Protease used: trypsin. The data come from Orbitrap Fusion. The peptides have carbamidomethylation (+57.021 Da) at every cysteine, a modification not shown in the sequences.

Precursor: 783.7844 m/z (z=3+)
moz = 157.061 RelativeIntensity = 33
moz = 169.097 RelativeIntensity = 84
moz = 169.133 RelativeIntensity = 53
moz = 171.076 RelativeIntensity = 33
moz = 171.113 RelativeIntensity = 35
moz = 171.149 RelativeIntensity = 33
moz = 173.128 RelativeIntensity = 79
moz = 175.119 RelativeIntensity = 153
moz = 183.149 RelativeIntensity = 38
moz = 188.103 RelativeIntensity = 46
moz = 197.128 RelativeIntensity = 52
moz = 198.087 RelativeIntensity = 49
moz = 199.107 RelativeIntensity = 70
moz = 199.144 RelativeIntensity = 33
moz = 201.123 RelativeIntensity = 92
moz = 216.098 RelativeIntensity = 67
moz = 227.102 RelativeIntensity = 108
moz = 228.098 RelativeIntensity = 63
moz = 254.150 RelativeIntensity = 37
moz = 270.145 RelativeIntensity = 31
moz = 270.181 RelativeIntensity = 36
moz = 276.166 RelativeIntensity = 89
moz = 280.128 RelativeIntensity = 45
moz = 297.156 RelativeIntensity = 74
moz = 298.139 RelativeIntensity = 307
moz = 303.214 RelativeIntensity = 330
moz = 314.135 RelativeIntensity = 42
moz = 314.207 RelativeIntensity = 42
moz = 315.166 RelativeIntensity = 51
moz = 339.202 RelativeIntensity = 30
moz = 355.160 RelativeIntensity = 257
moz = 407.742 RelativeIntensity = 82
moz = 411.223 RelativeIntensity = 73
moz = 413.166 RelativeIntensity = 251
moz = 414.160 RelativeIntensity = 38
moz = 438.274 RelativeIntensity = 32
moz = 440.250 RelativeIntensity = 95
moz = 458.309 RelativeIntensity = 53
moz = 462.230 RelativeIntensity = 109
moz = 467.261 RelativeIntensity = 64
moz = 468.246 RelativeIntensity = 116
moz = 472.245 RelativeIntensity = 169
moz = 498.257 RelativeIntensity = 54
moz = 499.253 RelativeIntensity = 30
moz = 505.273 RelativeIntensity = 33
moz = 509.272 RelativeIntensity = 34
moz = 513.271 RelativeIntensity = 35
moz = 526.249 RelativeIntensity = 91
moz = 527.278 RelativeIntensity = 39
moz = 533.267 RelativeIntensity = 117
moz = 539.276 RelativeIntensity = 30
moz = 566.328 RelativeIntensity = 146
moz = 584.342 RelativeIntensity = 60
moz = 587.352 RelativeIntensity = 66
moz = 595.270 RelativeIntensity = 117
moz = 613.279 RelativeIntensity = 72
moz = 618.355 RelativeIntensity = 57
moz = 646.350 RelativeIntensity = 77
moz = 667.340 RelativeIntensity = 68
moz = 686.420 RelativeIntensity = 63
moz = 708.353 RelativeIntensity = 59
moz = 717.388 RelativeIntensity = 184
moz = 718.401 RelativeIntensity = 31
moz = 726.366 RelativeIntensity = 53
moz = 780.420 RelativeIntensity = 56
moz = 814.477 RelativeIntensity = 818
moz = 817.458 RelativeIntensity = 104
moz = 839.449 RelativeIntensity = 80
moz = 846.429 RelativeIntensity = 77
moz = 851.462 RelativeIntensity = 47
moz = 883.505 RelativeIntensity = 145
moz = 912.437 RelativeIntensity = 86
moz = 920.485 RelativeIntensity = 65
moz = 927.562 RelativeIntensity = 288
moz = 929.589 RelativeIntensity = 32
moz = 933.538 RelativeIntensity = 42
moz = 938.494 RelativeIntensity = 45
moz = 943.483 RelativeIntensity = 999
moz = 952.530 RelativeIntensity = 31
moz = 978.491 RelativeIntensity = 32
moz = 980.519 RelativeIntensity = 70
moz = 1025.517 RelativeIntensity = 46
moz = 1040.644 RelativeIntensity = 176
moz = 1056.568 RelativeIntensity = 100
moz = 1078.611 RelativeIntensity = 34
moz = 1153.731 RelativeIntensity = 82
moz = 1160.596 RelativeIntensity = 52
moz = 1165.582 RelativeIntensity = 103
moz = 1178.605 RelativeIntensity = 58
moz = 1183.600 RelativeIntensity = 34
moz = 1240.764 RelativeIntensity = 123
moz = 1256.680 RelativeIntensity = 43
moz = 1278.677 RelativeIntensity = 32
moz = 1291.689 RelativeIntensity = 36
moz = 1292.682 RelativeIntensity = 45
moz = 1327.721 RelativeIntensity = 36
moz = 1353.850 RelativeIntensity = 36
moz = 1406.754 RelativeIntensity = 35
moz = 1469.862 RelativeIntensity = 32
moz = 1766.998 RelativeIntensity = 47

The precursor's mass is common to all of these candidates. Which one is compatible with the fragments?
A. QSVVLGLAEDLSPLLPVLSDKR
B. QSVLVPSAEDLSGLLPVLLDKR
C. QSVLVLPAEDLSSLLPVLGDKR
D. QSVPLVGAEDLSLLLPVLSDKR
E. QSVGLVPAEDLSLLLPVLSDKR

E, sequence QSVGLVPAEDLSLLLPVLSDKR. Matching the b and y ions to the spectrum gives 12 for A, 4 for B, 4 for C, 13 for D and 15 for E.

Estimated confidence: firm
Peak annotations: 169.097: internal-PA | 169.133: internal-VP-CO | 171.113: internal-GL | 173.128: internal-LS-CO | 175.119: y1+ | 188.103: a2+ | 197.128: internal-VP | 198.087: b2-H2O+ | 201.123: internal-LS | 216.098: b2+ | 270.181: internal-VGL | 297.156: b3-H2O+ | 298.139: b3-NH3+ | 303.214: y2+ | 314.207: internal-LSL | 315.166: b3+ | 355.160: b4-NH3+ | 407.742: y7++ | 413.166: internal-PAED | 467.261: b5-H2O+ | 468.246: b5-NH3+ | 505.273: y4+ | 526.249: internal-PAEDL | 566.328: b6-H2O+ | 584.342: b6+ | 613.279: internal-PAEDLS | 618.355: y5+ | 814.477: y7+ | 883.505: y16++ | 927.562: y8+ | 978.491: b10-H2O+ | 1040.644: y9+ | 1153.731: y10+ | 1178.605: b12-H2O+ | 1240.764: y11+ | 1291.689: b13-H2O+ | 1292.682: b13-NH3+ | 1353.850: y12+
Probable co-eluting peptide: SSAPALEQQIASLLPEALAGETR (3+), giving 276.166: y2+ | 462.230: y4+ | 527.278: b6+ | 533.267: y5+ | 646.350: y6+ | 717.388: y7+ | 846.429: y8+ | 912.437: b9+ | 943.483: y9+ | 1056.568: y10+ | 1183.600: b12+ | 1256.680: y12+ | 1327.721: y13+